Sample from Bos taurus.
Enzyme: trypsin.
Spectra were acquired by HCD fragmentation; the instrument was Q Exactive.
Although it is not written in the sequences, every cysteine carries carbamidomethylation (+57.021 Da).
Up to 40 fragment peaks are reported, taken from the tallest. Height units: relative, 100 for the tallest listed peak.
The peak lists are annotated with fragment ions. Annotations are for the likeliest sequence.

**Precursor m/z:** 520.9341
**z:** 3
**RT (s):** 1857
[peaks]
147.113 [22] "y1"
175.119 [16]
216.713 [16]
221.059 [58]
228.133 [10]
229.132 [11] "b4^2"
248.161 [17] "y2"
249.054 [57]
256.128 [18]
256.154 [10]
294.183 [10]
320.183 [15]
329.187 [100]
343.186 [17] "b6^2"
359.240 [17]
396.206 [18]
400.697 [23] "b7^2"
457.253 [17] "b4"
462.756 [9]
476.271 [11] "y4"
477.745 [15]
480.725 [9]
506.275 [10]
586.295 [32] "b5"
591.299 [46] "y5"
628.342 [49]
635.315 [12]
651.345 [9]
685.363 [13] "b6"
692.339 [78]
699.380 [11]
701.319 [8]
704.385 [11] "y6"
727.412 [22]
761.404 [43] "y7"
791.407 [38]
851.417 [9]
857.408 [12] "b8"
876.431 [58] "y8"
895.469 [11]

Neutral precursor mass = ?
From (m/z − 1.00728) × 3 we get 1559.780 Da.

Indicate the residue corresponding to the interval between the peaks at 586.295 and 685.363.
A gap of 99.068 fits valine (V), residue mass 99.068.

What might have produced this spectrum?
RKGDEVDGIDEVTK (prob. 99%)

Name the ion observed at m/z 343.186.
The annotation at m/z 343.186 is b6^2, which stands for the first 6 residues (RKGDEV), charge 2+.

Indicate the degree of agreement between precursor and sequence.
m/z (calc) = 520.9336; error = +0.9 ppm.